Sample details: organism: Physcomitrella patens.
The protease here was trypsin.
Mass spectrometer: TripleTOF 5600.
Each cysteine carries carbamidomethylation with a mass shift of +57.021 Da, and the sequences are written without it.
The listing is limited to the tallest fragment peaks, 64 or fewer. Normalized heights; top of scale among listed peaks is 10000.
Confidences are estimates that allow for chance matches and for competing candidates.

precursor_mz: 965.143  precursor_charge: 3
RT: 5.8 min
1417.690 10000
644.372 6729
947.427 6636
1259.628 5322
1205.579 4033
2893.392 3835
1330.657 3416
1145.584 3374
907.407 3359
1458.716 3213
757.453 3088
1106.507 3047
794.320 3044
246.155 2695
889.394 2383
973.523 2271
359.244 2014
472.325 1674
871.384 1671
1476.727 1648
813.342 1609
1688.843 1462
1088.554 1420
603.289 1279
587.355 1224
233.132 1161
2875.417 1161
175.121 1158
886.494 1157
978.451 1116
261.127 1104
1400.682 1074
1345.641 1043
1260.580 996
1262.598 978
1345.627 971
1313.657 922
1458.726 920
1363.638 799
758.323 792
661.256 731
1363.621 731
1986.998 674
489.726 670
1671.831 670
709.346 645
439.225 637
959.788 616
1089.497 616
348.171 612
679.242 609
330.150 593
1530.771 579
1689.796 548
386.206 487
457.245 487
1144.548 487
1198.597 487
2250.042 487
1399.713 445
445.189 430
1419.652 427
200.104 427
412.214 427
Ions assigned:
  1417.690 y14
  644.372 y6
  1259.628 y12
  1205.579 b11
  2893.392 prec
  1330.657 y13
  1145.584 y11
  907.407 b8
  1458.716 b14-H2O
  757.453 y7
  1106.507 b10
  794.320 b7
  246.155 y2
  889.394 b8-H2O
  973.523 y9
  359.244 y3
  472.325 y4
  1476.727 b14
  1688.843 y17
  1088.554 y10
  587.355 y5
  233.132 a2
  175.121 y1
  886.494 y8
  978.451 b9
  261.127 b2
  1400.682 y14-NH3
  1262.598 b12
  1345.627 b13-H2O
  1313.657 y13-NH3
  1363.638 b13
  1986.998 y20
  1671.831 y17-NH3
  709.346 y14^2+
  1089.497 b10-NH3
  330.150 b3-H2O
  1530.771 y15
  386.206 int. QVGT
  1198.597 b12-CH4SO
  2250.042 b22
  445.189 int. DSEI
  200.104 int. AQ
Peptide matches:
1. M[+15.9949]ISTSEEIAQVGTISANGDSEIGDLLAR 99%
Chemical formula: C119H201N33O48S
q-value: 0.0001